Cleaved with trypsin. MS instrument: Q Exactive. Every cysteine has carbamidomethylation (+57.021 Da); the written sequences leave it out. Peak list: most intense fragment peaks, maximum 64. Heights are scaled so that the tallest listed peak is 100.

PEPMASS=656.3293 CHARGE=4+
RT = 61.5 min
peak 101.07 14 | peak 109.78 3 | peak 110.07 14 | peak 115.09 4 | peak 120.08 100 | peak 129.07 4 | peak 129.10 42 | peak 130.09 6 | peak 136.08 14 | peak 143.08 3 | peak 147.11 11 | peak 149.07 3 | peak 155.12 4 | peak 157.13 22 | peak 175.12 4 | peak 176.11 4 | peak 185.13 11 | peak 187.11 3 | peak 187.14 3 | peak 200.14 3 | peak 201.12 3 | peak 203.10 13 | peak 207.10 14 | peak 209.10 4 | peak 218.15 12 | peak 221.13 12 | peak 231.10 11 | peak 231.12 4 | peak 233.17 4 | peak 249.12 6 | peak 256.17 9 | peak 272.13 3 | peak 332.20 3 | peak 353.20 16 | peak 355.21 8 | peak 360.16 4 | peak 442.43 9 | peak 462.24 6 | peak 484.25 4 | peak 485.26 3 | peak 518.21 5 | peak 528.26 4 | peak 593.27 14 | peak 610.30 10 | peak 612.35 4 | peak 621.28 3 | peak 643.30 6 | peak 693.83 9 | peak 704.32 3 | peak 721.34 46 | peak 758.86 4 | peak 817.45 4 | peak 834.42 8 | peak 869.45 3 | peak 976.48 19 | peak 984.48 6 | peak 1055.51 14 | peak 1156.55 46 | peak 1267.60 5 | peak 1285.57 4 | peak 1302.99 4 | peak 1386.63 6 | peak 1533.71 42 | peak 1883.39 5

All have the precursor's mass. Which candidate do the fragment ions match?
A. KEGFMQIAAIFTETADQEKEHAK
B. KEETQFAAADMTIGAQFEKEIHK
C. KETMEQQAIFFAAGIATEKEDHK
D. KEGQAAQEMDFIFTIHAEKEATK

(A)

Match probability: 0.99
Labelled peaks: immonium Q = 101.07; immonium H = 110.07; int(AA-CO) = 115.09; immonium F = 120.08; y1-H2O = 129.10; y1-NH3 = 130.09; int(AA) = 143.08; y1 = 147.11; int(IA-CO) = 157.13; int(IA) = 185.13; y2-H2O = 200.14; y2-NH3 = 201.12; int(TE-CO) = 203.10; int(HA) = 209.10; y2 = 218.15; int(FT-CO) = 221.13; int(TE) = 231.10; int(FT) = 249.12; int(IAA) = 256.17; int(AIF) = 332.20; y3 = 355.21; b4 = 462.24; y4 = 484.25; y9 2+ = 528.26; b5 = 593.27; b11-NH3 2+ = 610.30; y5 = 612.35; y11 2+ = 643.30; y12 2+ = 693.83; b6-NH3 = 704.32; b6 = 721.34; y13-NH3 2+ = 758.86; b7 = 834.42; y7 = 869.45; b9 = 976.48; y8 = 984.48; y9 = 1055.51; y10 = 1156.55; y11-H2O = 1267.60; y12 = 1386.63; y13 = 1533.71